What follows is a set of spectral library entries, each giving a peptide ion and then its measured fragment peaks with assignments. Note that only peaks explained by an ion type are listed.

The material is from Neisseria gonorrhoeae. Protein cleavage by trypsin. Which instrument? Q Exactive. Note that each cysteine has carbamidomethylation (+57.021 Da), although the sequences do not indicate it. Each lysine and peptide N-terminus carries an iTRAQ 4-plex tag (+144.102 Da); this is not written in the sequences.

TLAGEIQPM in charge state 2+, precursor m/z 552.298
145.11 3 cleaved tag
150.06 4 y1
187.07 1 GE internal
218.16 10 a1
242.15 1 IQ internal
246.16 17 b1
247.11 62 y2
331.25 4 a2
341.23 2 b2-H2O
357.16 3 y3-H2O
359.24 18 b2
402.28 6 a3
430.28 28 b3
487.30 32 b4
588.35 22 a5
598.33 2 b5-H2O
616.34 100 b5
701.43 2 a6
729.43 17 b6
857.48 6 b7
Conf.: secure